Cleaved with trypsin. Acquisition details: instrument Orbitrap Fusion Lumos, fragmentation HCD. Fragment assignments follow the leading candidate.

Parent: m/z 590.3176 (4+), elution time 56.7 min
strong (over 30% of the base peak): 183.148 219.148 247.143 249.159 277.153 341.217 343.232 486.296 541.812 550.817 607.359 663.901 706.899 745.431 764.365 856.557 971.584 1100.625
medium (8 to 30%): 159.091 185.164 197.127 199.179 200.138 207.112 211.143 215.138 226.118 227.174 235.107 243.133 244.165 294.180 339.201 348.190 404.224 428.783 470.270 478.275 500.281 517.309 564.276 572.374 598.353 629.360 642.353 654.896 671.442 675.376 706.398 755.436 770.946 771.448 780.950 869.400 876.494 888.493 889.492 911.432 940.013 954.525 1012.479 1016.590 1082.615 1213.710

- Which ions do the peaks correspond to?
  343.232 y3 +PVK, 572.374 y5 +TK, 671.442 y6 +V, 856.557 y8 +GK, 428.783 y8^2, 971.584 y9 +N(deam), 486.296 y9^2, 1100.625 y10 +E, 550.817 y10^2, 1213.710 y11 +I, 607.359 y11^2, 663.901 y12^2 +L, 745.431 y13^2 +Y, 780.950 y14^2 +A, 247.143 b2 +FV, 869.400 b8, 1082.615 y10-H2O, 541.812 y10-H2O^2, 598.353 y11-H2O^2, 654.896 y12-H2O^2, 564.276 b5-H2O, 219.148 a2, 197.127 internal PV, 199.179 internal LI-CO, 207.112 internal FS-CO, 215.138 internal IE-CO, 227.174 internal LI, 235.107 internal FS, 243.133 internal IE, 249.159 internal YL-CO, 277.153 internal YL, 348.190 internal AYL

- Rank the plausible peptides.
  1. FVFSTSEAYLIEN(deam)GKVTKPVK	firm, 99%